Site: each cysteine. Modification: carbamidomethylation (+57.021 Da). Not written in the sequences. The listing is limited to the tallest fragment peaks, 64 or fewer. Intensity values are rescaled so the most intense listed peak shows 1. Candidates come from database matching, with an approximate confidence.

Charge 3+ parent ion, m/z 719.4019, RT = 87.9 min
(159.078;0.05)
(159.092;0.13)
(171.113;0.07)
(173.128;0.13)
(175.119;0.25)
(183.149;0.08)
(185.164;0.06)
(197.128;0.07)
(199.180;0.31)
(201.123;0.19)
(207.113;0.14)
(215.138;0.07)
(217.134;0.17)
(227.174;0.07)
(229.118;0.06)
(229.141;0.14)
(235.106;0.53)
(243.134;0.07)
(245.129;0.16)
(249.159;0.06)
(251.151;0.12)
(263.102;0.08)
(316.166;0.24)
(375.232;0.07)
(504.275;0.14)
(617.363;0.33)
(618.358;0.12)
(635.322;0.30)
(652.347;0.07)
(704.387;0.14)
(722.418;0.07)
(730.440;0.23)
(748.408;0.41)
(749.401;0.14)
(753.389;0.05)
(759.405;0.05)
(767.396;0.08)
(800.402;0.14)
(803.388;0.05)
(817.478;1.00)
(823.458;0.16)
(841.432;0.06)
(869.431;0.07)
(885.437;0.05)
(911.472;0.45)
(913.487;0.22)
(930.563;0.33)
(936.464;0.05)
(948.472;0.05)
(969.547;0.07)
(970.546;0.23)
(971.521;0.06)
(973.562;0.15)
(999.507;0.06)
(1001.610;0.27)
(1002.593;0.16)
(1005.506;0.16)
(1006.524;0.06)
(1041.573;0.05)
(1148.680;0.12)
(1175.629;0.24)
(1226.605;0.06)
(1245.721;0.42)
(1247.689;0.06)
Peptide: AHQANLLYPFAISLIESIR (0.99)
PTMs: none
Precursor error: +2.3 ppm
Intensity explained: 56%
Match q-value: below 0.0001
Residues the ladder does not order: A1-L6, S17-I18
Marked peaks: 817.478 y7, 911.472 b8, 1245.721 y11, 748.408 b7, 930.563 y8, 617.363 y5, 199.180 int LL-CO, 635.322 b6, 1001.610 y9, 175.119 y1, 316.166 int PFA, 730.440 y6, 201.123 int IS, 217.134 int PF-CO, 245.129 int PF, 504.275 y4, 173.128 int IS-CO, 1148.680 y10, 243.134 int IE, 227.174 int LL, 375.232 y3, 215.138 int IE-CO

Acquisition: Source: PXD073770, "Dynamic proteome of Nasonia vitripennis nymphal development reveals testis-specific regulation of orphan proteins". Source organism: Nasonia vitripennis. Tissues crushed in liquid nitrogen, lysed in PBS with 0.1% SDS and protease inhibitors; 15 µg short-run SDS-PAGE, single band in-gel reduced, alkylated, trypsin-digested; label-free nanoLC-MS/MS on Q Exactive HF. The proteins underwent trypsin digestion. Instrument used: Q Exactive HF.